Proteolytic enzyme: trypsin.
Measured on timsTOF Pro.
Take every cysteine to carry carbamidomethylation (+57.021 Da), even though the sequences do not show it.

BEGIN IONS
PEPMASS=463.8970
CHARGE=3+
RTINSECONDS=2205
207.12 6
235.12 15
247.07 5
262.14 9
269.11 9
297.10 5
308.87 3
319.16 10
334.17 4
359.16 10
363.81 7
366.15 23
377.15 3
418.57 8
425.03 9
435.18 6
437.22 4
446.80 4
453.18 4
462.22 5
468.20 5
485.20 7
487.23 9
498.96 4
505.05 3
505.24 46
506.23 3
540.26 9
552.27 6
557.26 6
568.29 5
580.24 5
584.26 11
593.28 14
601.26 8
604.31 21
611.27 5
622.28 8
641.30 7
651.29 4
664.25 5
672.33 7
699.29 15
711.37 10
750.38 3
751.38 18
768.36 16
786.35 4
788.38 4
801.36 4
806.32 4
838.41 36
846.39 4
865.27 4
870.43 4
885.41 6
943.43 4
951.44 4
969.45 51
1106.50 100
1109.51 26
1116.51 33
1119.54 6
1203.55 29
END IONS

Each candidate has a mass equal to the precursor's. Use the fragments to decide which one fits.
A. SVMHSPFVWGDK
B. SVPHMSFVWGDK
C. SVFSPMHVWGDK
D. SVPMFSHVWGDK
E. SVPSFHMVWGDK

Option B, SVPHMSFVWGDK. Number of matched b and y ions: 8 for A, 12 for B, 9 for C, 8 for D and 8 for E.

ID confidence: 0.90
Peak assignments:
  235.12 internal PH
  262.14 y2
  269.11 internal HM
  319.16 y3
  334.17 internal SFV
  366.15 internal MSF
  487.23 y4-H2O
  505.24 y4
  552.27 b5
  593.28 y10-H2O++
  604.31 y5
  622.28 b11++
  751.38 y6
  768.36 b7-H2O
  786.35 b7
  838.41 y7
  951.44 y8-H2O
  969.45 y8
  1106.50 y9
  1203.55 y10